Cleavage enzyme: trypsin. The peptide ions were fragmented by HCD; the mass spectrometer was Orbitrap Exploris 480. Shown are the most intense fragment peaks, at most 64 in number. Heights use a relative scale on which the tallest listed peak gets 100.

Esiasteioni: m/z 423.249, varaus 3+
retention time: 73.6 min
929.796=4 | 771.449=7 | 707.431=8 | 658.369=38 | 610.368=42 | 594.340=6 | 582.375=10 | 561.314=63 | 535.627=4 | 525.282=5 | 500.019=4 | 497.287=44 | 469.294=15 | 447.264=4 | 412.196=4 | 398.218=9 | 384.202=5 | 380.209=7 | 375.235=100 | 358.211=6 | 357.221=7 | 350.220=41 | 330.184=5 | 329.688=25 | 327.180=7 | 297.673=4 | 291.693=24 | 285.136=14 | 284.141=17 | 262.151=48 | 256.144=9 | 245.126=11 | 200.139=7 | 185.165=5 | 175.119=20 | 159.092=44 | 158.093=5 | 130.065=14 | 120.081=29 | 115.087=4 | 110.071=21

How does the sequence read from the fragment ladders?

The precursor has m/z 423.249 and charge 3+, which gives a neutral mass of 1266.725 Da.

We read the y series from the C-terminus, starting from water plus a proton (19.018):
y1 175.119: +156.101 = R
y2 262.151: +87.032 = S
y3 375.235: +113.084 = L/I
y4 561.314: +186.079 = W
y5 658.369: +97.055 = P
y6 771.449: +113.080 = L/I
Last y ion to MH+: 496.28 = a gap (residues unknown)

b series, N-terminal end first, starting from the mass of a proton (1.007):
b(n) 350.220: +349.213 = a gap (residues unknown)
b(n) 497.287: +147.067 = F
b(n) 610.368: +113.081 = L/I
b(n) 707.431: +97.063 = P

Combined: [349.213 Da]FLPWLSR. These steps give only the mass of each gap. Leu and Ile weigh the same, so both are written L.

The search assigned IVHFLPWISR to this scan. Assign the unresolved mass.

- IVH: calculated 349.211, observed 349.213
The peptide's calculated mass is 1266.724 Da.

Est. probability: 99%
Matched peaks: 175.119 y1 +R; 262.151 y2 +S; 375.235 y3 +I; 561.314 y4 +W; 658.369 y5 +P; 329.688 y5++; 771.449 y6 +L; 350.220 b3 +IVH; 497.287 b4 +F; 610.368 b5 +L; 707.431 b6 +P; 158.093 y1-NH3; 245.126 y2-NH3; 357.221 y3-H2O; 358.211 y3-NH3; 185.165 a2; 469.294 a4; 582.375 a5; 256.144 internal-PW-CO; 284.141 internal-PW; 285.136 internal-HF; 384.202 internal-VHF; 398.218 internal-HFL; 110.071 immonium H; 120.081 immonium F; 159.092 immonium W